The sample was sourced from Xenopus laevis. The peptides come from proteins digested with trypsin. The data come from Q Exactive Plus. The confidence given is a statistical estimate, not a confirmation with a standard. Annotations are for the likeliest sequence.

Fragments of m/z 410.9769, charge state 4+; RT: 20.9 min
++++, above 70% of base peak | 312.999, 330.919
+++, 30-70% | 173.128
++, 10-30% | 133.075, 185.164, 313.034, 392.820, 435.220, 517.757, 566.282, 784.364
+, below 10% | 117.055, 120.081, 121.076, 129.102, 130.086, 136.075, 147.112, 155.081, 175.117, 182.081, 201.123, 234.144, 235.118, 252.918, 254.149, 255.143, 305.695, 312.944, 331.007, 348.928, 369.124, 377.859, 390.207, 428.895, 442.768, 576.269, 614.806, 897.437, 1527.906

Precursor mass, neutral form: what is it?
Taking the proton mass 1.00728 off the m/z and then multiplying by 4 gives 1639.878 Da.

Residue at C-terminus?
That is arginine (R).

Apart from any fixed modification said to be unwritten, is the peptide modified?
None to report.

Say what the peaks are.
y1+ at 175.117, y4+ at 390.207, y6+ at 576.269, y8+ at 784.364, y9+ at 897.437, y10++ at 517.757, y11++ at 566.282, y11+++ at 377.859, y12++ at 614.806, b2+ at 201.123, a2+ at 173.128

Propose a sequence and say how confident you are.
TVLVPPHLAHGESGAR
Match probability: 99%